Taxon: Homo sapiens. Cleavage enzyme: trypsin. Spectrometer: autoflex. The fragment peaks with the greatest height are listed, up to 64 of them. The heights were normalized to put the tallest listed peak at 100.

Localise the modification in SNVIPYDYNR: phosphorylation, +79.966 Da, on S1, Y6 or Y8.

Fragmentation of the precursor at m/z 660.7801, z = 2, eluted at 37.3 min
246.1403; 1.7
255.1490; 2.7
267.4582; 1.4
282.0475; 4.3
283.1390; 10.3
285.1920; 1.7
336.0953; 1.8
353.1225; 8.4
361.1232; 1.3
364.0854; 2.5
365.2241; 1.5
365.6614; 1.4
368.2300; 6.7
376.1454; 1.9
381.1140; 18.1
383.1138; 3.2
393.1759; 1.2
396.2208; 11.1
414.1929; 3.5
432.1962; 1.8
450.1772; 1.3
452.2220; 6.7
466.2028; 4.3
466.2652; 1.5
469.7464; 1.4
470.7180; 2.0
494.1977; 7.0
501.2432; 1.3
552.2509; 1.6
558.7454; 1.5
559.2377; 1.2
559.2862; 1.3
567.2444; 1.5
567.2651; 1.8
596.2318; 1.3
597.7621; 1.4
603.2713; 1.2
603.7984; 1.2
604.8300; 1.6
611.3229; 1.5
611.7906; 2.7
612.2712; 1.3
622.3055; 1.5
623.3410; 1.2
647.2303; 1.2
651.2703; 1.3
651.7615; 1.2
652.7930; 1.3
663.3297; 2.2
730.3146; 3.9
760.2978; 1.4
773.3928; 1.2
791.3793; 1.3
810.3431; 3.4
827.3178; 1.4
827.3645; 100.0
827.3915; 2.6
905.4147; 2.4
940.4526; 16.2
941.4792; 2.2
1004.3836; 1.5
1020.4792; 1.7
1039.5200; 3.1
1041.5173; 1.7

So it is S1: S(ph)NVIPYDYNR. Checked against b3 at 381.1140, y6 at 827.3645 and y7 at 940.4526: S1 fits, no fit for Y6. S1 fits b3 at 381.1140, y6 at 827.3645 and y7 at 940.4526; the alternative, Y8, fails to.

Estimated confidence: very high, 99%
Peak annotations: 452.2220 = y3 | 567.2444 = y4 | 730.3146 = y5 | 365.6614 = y5^2 | 827.3645 = y6 | 414.1929 = y6^2 | 940.4526 = y7 | 1039.5200 = y8 | 282.0475 = b2 | 381.1140 = b3 | 494.1977 = b4 | 810.3431 = y6-NH3 | 283.1390 = b3-H3PO4 | 364.0854 = b3-NH3 | 396.2208 = b4-H3PO4 | 353.1225 = a3 | 466.2028 = a4 | 611.7906 = p-H3PO4^2